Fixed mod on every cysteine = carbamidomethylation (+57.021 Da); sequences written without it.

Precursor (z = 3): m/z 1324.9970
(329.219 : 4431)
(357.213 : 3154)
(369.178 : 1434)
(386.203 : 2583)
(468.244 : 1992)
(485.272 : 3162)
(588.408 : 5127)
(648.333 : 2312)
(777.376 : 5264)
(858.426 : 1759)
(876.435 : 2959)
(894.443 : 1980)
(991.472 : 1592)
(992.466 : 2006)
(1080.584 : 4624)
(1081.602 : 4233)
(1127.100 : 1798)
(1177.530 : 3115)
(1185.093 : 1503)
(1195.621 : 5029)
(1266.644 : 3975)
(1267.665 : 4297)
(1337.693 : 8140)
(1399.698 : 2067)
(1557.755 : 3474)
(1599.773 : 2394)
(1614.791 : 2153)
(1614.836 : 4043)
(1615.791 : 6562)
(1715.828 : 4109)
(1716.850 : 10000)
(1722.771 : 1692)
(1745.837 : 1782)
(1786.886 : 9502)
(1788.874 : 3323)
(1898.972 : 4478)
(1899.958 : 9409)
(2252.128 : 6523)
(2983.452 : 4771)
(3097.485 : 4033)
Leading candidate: VTGVQYEVN[Deamidated]GESQTLDGPVVLATGGYAADFTEDSLLKK
Estimated confidence: 0.85
Mods: deamidation on N9
Formula: C175H274N42O63
Monoisotopic mass: 3971.9528 Da
Precursor error: +4.1 ppm
Cleavages seen: 17 of 37
Protein match: fumarate reductase (NADH) (SMACR_05782, A0A8S8ZKZ3)
Organism: Sordaria macrospora
Peak identities:
1786.886	y17
1899.958	y18
1337.693	y12
777.376	b7
588.408	y5
1195.621	y10
1080.584	y9
329.219	a4
1715.828	y16
3097.485	y30
1266.644	y11
1557.755	y14
485.272	b5
357.213	b4
1177.530	b11
876.435	b8
386.203	internal-TGVQ
648.333	b6
1614.791	y15
468.244	b5-17
858.426	y16^2
991.472	b9
369.178	internal-DGPV

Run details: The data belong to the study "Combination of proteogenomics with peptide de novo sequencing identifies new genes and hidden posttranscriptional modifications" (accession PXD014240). Source species: Sordaria macrospora. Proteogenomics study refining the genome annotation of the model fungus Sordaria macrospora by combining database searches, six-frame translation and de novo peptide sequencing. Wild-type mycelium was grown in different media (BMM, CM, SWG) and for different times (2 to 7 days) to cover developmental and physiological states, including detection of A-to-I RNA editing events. The sample was digested using trypsin.